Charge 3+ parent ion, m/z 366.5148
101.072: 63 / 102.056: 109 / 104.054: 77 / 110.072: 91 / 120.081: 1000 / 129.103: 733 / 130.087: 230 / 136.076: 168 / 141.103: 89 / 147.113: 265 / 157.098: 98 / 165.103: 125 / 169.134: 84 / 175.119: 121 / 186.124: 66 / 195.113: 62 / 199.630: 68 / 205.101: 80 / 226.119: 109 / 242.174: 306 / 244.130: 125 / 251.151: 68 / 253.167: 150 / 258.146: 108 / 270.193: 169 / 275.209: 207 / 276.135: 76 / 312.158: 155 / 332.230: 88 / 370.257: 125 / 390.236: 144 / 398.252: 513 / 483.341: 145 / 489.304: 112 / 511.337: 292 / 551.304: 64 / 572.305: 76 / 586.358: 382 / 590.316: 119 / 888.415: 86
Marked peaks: 101.072 -> Imm-Q | 102.056 -> Imm-E | 104.054 -> Imm-M | 120.081 -> Imm-F | 129.103 -> y1-18 | 130.087 -> y1-17 | 147.113 -> y1 | 275.209 -> y2 | 276.135 -> b2 | 572.305 -> y4-18 | 590.316 -> y4
Best hit: FQTMEE(cam)KK (unlikely); FQTME(cam)EKK (unlikely); FQTMEEK(cam)K (unlikely)
Measured neutral mass: 1096.523 Da

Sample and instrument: The sample was prepared from Mus musculus. Digestion: trypsin. MS used: Q Exactive HF. Where isotope peaks gave a fragment's charge, it was converted to its singly charged m/z.